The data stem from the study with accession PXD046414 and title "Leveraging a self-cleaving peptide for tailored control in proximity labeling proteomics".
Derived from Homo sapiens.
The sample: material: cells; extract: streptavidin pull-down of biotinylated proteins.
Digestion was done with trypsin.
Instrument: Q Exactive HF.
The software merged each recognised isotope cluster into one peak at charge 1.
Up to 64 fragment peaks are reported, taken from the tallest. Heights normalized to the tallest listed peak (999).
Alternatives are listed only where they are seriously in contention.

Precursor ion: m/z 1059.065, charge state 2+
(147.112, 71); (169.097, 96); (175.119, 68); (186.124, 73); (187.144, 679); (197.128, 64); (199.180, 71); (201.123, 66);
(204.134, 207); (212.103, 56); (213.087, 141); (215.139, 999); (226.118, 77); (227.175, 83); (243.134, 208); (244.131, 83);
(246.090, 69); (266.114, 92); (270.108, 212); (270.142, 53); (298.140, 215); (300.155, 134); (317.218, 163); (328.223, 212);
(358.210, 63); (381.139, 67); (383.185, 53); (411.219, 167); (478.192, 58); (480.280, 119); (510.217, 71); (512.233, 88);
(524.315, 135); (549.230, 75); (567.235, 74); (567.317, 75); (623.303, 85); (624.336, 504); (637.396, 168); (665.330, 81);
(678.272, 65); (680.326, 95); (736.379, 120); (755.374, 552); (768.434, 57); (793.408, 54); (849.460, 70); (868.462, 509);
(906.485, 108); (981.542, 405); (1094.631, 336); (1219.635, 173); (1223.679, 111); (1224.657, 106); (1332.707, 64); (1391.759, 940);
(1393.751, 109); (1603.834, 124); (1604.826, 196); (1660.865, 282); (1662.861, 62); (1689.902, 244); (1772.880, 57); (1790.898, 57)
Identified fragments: 147.112 y1, 204.134 y2, 317.218 y3, 480.280 y4, 567.317 y5, 624.336 y6, 755.374 y7, 868.462 y8, 981.542 y9, 1094.631 y10, 1223.679 y11, 1391.759 y13, 1603.834 y15, 1660.865 y16, 215.139 b2, 328.223 b3, 186.124 y2-H2O, 793.408 y15-H2O++, 1772.880 y17-NH3, 197.128 b2-H2O, 187.144 a2, 169.097 int(PA), 199.180 int(LL-CO), 213.087 int(PD), 227.175 int(LL), 243.134 int(LE), 270.108 int(GPD), 298.140 int(PAE), 300.155 int(LEG), 510.217 int(PDPAE), 623.303 int(PDPAEL), 1604.826 y15 13C
Likeliest peptide: TLLEGPDPAELLLMGSYLGK (prob. 99%)
PTMs: none | Formula: C96H157N21O30S | Monoisotopic mass: 2116.1126 Da | Matched intensity: 73% | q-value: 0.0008 | Order taken from the database: T1-L2, P6-D7, P8-A9